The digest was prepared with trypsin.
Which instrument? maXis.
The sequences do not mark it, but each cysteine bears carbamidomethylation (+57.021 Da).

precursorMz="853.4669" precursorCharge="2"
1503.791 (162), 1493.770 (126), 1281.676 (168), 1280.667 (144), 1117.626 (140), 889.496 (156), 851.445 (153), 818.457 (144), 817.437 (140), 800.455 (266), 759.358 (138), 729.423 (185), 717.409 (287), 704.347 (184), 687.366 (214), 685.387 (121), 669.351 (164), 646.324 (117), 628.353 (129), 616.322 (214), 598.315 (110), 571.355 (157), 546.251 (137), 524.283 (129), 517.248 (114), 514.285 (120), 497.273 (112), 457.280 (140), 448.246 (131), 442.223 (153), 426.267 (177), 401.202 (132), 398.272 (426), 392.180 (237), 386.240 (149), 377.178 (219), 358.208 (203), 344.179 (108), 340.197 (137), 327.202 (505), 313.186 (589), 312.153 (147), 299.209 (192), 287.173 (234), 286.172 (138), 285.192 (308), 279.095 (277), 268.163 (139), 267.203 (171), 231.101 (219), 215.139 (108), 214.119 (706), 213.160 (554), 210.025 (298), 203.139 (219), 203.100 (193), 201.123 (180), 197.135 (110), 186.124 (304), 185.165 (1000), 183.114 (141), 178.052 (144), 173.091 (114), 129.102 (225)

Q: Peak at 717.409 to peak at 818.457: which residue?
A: Between the peaks lies a gap of 101.048, matching threonine (T), for which the residue mass is 101.048.

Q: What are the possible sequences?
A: IVGGVYDLATGKVTEIA
ID confidence: 0.99

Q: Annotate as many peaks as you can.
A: {"a2": 185.17, "y2": 203.14, "b2": 213.16, "internal VGG": 214.12, "internal LAT-H2O": 268.16, "internal GKV": 285.19, "internal LAT": 286.17, "a4": 299.21, "internal VGGV": 313.19, "b4": 327.20, "internal TEI": 344.18, "internal ATGK": 358.21, "internal GGVY": 377.18, "internal TGKV": 386.24, "internal YDL": 392.18, "a5": 398.27, "internal DLAT": 401.20, "b5": 426.27, "y5-H2O": 514.29, "b13-H2O^2+": 628.35, "b7": 704.35, "y7": 717.41, "y8-H2O": 800.46, "b8": 817.44, "y8": 818.46, "y9": 889.50, "y11": 1117.63, "y12": 1280.67, "y12 isotope": 1281.68, "y15": 1493.77, "b15": 1503.79}

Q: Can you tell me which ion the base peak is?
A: m/z 185.165 = a2; the first 2 residues (IV), charge 1+, minus CO.

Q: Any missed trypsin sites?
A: Yes, 1; the enzyme did not cut after K12.

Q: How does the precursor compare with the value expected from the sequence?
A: The calculated m/z comes out at 853.4722, for an error of -6.2 ppm.